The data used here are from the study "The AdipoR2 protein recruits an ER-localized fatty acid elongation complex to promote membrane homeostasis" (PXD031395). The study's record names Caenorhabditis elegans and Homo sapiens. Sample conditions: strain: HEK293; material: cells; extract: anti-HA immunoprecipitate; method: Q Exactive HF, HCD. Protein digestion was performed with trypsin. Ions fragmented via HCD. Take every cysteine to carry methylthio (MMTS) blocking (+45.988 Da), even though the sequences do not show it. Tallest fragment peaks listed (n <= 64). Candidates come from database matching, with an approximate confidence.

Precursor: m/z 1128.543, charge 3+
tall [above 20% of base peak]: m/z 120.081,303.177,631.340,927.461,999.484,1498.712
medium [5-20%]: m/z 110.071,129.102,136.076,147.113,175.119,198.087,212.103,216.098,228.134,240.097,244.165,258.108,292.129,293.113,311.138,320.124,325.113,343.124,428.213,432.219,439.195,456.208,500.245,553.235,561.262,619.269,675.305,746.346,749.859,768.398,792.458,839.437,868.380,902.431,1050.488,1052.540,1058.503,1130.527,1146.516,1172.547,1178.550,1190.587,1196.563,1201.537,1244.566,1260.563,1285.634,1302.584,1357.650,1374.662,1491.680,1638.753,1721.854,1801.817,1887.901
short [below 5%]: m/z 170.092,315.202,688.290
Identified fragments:
147.113 y1 +K
631.340 y6
768.398 y7 +H
839.437 y8 +A
1052.540 y10 +NV
1201.537 y11 +C
1302.584 y12 +T
1498.712 y14 +PV
749.859 y14++
1801.817 y17 +SSQ[+0.9840]
1374.662 y27++
216.098 b2 +QS
129.102 y1-H2O
198.087 b2-H2O
343.124 b4-NH3
456.208 b5-NH3
619.269 b6-NH3
110.071 H immonium
136.076 Y immonium
Possible identities: {"QSSGLYSLSSVVSVTSSSQ[+0.9840]PVTCNVAHPATNTK": 0.80}
Neutral mass: 3382.607 Da